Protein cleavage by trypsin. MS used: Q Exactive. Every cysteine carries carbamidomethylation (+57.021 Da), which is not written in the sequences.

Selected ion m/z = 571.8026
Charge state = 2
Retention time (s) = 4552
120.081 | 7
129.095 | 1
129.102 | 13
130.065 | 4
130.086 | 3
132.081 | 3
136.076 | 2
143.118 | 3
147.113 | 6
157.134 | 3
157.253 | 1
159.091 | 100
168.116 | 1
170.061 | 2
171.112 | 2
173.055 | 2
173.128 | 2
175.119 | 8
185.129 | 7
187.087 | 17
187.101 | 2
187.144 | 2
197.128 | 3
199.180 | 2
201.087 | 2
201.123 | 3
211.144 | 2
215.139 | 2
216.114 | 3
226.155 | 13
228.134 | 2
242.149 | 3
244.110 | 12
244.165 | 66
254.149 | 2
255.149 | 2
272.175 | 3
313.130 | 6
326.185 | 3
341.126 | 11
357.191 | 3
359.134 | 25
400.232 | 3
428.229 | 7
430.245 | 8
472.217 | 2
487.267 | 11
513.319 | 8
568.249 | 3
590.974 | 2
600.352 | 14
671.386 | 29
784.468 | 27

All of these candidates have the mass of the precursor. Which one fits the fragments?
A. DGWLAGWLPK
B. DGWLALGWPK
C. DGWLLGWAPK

B (DGWLALGWPK). The number of matched b and y ions is 8 for A, 10 for B and 7 for C.

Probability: 99%
Annotation:
m/z 129.102: y1-H2O
m/z 130.086: y1-NH3
m/z 143.118: int LG-CO
m/z 147.113: y1
m/z 157.134: int LA-CO
m/z 159.091: imm. W
m/z 171.112: int LG
m/z 173.055: b2
m/z 185.129: int LA
m/z 216.114: int GW-CO
m/z 226.155: y2-H2O
m/z 242.149: int ALG
m/z 244.110: int GW
m/z 244.165: y2
m/z 341.126: b3-H2O
m/z 357.191: int GWL
m/z 359.134: b3
m/z 428.229: int GWLA
m/z 430.245: y3
m/z 472.217: b4
m/z 487.267: y4
m/z 600.352: y5
m/z 671.386: y6
m/z 784.468: y7